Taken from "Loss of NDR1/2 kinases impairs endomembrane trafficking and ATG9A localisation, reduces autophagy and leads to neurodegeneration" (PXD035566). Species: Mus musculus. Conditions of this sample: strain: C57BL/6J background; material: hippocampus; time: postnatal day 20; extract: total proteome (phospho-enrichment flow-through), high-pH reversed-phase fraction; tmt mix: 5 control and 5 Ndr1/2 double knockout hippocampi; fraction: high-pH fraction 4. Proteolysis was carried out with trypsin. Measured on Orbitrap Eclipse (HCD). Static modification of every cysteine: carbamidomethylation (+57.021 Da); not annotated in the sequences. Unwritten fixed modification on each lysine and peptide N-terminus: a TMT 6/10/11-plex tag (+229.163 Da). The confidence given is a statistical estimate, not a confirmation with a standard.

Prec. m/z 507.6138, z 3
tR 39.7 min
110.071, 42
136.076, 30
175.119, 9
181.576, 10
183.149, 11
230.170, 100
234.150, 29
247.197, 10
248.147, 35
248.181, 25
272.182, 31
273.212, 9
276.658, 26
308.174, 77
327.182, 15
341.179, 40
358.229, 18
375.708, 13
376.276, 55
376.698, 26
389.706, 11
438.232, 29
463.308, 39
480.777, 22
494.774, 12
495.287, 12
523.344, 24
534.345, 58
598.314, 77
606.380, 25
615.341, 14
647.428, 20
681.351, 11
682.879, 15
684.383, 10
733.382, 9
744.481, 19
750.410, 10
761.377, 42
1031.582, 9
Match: AGHGEAVM[+15.9949]FK, probability 99%
Elemental formula: C62[13C]8H111N15[15N]2O18S | Theoretical neutral mass: 1519.8223 Da | Precursor mass error: -1.8 ppm | Share of listed intensity explained: 41% | Protein's organism: Mus musculus | Precursor neutral mass: 1519.820 Da
Identified fragments:
110.071, 42 (Imm-H)
136.076, 30 (n/a)
175.119, 9 (n/a)
181.576, 10 (n/a)
183.149, 11 (n/a)
230.170, 100 (cleaved tag)
234.150, 29 (n/a)
247.197, 10 (n/a)
248.147, 35 (b3²⁺)
248.181, 25 (n/a)
272.182, 31 (n/a)
273.212, 9 (a1)
276.658, 26 (b4²⁺)
308.174, 77 (n/a)
327.182, 15 (y3-NH3²⁺)
341.179, 40 (b5²⁺)
358.229, 18 (b2)
375.708, 13 (n/a)
376.276, 55 (y1)
376.698, 26 (b6²⁺)
389.706, 11 (n/a)
438.232, 29 (n/a)
463.308, 39 (n/a)
480.777, 22 (n/a)
494.774, 12 (n/a)
495.287, 12 (b3)
523.344, 24 (y2)
534.345, 58 (n/a)
598.314, 77 (n/a)
606.380, 25 (y3-CH4SO)
615.341, 14 (n/a)
647.428, 20 (n/a)
681.351, 11 (b5)
682.879, 15 (n/a)
684.383, 10 (n/a)
733.382, 9 (n/a)
744.481, 19 (n/a)
750.410, 10 (n/a)
761.377, 42 (n/a)
1031.582, 9 (n/a)
Apparently also in the isolation window: NRDYPLASK, charge 3, m/z 507.96; its peaks: y2 463.308, y3 534.345, b3 615.341, y4 647.428, y5 744.481